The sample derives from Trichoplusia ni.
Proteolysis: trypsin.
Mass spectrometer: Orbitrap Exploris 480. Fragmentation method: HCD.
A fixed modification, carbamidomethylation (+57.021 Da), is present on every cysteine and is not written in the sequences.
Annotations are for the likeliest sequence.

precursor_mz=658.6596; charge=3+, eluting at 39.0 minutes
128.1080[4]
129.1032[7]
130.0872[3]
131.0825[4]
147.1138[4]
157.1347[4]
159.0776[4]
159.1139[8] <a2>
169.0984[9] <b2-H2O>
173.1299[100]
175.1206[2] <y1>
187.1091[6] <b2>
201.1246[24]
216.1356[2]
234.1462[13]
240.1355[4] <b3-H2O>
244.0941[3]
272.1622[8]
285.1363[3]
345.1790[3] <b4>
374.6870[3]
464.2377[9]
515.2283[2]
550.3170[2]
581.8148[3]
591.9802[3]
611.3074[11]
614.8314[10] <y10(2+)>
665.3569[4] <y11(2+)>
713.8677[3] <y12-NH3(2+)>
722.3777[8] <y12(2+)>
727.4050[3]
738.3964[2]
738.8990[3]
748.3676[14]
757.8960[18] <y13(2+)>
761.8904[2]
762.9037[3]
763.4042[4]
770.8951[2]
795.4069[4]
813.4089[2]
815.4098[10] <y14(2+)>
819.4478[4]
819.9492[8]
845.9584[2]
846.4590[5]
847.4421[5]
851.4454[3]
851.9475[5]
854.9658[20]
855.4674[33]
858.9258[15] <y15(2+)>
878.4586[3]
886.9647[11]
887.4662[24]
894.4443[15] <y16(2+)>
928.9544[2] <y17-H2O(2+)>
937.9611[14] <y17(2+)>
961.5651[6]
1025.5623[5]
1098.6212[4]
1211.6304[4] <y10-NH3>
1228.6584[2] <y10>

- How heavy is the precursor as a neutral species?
  Neutral mass = 3 × (m/z − 1.00728) = 1972.957 Da.

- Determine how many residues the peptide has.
  18 residues in total.

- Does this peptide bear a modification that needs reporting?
  The answer is no.

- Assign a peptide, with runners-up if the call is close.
  VSASDANTPAEMELLNRR
Probability: 99%
Runners-up: none close

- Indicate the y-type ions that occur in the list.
  y1, y10, y11, y12, y13, y14, y15, y16 and y17.

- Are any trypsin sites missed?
  No cut occurred after R17, so the count is 1.

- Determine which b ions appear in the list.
  b2 and b4.